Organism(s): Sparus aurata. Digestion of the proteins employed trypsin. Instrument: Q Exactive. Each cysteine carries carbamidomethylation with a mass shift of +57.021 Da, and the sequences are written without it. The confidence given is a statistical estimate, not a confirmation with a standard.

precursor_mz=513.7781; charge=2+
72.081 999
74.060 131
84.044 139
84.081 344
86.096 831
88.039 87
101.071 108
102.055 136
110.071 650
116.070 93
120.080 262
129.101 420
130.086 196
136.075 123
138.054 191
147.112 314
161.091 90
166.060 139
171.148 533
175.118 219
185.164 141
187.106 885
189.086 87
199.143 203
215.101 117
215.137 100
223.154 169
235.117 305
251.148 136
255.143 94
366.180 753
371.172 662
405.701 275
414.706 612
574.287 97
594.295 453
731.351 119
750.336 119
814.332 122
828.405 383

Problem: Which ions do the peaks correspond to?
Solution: 175.118: y1 +R, 594.295: y5, 731.351: y6 +H, 366.180: y6^2, 828.405: y7 +P, 414.706: y7^2, 199.143: b2 +VV, 405.701: y7-18^2, 171.148: a2, 235.117: int. PH, 72.081: imm. V, 84.044: imm. Q-17, 101.071: imm. Q, 110.071: imm. H, 120.080: imm. F

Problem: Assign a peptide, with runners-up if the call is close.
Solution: VVPHGQSFR [99%]

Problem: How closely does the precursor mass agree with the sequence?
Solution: Compared with the calculated m/z (513.7776), the error amounts to +1.0 ppm.

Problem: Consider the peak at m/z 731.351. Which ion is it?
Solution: Assignment for m/z 731.351: y6, i.e. the last 6 residues (HGQSFR), charge 1+.